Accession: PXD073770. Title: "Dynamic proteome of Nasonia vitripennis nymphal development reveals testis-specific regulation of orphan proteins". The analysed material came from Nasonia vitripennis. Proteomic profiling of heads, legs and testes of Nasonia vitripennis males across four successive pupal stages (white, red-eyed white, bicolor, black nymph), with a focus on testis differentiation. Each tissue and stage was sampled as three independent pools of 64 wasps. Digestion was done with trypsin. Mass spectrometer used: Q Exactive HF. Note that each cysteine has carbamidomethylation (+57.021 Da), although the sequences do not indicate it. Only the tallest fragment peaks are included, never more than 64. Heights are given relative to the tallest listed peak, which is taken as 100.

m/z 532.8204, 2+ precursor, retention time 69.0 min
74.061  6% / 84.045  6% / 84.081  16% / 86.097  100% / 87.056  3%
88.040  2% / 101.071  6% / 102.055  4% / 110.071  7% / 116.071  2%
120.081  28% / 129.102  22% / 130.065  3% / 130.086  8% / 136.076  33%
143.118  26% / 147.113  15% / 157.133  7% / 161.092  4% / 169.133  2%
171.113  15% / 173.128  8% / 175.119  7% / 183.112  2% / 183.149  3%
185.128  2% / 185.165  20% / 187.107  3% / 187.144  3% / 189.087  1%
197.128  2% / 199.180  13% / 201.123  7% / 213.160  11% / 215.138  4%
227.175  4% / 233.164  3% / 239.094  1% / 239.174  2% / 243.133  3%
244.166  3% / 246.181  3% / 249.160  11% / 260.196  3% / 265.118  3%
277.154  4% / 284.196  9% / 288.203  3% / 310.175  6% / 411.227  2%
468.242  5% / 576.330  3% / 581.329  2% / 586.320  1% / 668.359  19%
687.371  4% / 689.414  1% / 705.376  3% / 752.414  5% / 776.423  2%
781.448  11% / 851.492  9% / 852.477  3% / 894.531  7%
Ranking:
  GILLSIGTYK, secure, 99%
Modifications: none | Monoisotopic mass: 1063.6277 Da | Share of listed intensity explained: 63% | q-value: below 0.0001 | Precursor neutral mass: 1063.626 Da
Explained peaks:
m/z 74.061: imm. T
m/z 84.081: imm. K-NH3
m/z 86.097: imm. L/I
m/z 129.102: y1-H2O
m/z 130.086: y1-NH3
m/z 136.076: imm. Y
m/z 143.118: a2
m/z 147.113: y1
m/z 171.113: b2
m/z 173.128: int(LS-CO)
m/z 183.112: int(LS-H2O)
m/z 199.180: int(IL-CO)
m/z 201.123: int(LS)
m/z 227.175: int(IL)
m/z 265.118: int(TY)
m/z 284.196: b3
m/z 310.175: y2
m/z 411.227: y3
m/z 468.242: y4
m/z 581.329: y5
m/z 668.359: y6
m/z 781.448: y7
m/z 894.531: y8